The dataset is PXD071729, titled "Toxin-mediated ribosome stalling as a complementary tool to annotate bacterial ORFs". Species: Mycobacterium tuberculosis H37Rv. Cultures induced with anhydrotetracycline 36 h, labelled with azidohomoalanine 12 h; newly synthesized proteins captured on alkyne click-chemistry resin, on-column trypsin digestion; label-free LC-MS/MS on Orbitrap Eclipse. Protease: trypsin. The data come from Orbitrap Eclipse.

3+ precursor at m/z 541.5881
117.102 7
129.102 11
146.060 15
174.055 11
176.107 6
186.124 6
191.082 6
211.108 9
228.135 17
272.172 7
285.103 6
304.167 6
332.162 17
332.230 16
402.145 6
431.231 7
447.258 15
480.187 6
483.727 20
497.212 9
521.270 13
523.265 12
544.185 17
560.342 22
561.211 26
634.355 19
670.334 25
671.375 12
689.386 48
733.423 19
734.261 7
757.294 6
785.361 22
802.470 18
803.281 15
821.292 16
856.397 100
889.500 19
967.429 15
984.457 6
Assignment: HM[Oxidation]GSDW[Trp->Kynurenin]SIEIDGKK
ID confidence: 90%
Competing matches: none found
Mods: oxidation on M2 and oxidation to kynurenine on W6; Elemental formula: C68H107N19O25S; Calculated mass: 1621.7406 Da; Precursor mass error: +1.1 ppm; Share of listed intensity explained: 38%; Bonds covered: 8 of 13; Protein: Chaperone protein DnaK (dnaK, P9WMJ9); Taxon: Mycobacterium tuberculosis; Measured neutral mass: 1621.742 Da
Labelled peaks: 332.230 = y3, 447.258 = y4, 560.342 = y5, 689.386 = y6, 802.470 = y7, 889.500 = y8, 285.103 = b2, 544.185 = b5, 734.261 = b6, 821.292 = b7, 129.102 = y1-H2O, 671.375 = y6-H2O, 480.187 = b5-CH4SO, 757.294 = b7-CH4SO, 803.281 = b7-H2O, 402.145 = b7-H2O^2